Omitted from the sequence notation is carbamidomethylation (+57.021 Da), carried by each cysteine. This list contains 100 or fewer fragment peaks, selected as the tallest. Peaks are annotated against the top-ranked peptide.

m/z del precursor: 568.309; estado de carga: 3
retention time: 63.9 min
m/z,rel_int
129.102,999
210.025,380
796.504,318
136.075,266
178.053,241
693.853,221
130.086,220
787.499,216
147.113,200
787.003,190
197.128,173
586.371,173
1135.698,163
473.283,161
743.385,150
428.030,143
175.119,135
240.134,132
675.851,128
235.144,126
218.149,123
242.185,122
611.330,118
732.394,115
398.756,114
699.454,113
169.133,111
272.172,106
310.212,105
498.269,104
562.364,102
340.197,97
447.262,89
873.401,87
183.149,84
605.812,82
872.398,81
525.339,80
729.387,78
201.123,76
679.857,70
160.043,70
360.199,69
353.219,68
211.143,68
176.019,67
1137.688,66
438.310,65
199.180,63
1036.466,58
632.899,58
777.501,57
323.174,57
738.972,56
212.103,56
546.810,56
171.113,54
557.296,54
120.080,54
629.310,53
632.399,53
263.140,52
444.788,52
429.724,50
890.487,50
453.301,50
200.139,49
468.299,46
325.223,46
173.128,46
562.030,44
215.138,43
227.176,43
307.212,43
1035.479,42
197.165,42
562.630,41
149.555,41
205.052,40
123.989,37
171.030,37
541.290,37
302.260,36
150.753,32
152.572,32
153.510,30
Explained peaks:
- Imm-F, 120.08
- y1-H2O+, 129.10
- y1-NH3+, 130.09
- y1+, 147.11
- y2-H2O+, 200.14
- y2-NH3+, 201.12
- y2+, 218.15
- b2+, 240.13
- a3+, 325.22
- b3+, 353.22
- y10++, 546.81
- prec-NH3+++, 562.63
- b10-H2O++, 605.81
- y11++, 611.33
- y12++, 675.85
- b12++, 693.85
- y13++, 732.39
- b13++, 743.39
Top hit: (pyro)-QKLEEKRAFDSAVAK - 0.99
Elemental formula: C75H123N21O24
Bond coverage: 7 of 14
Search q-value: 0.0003
Organism: Homo sapiens
Measured neutral mass: 1701.905 Da
Order not shown by the fragments: Q1-K2, K6-A12
Probably co-isolated: KPVLKPNKPLILANR, charge 3, m/z 567.70; its peaks: y1+ 175.12, y3+ 360.20, y4+ 473.28, y6+ 699.45, b7+ 777.50, y7+ 796.50, y10+ 1135.70

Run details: Species in the dataset: Homo sapiens and Mus musculus. The enzyme used for digestion was trypsin. MS used: Q Exactive.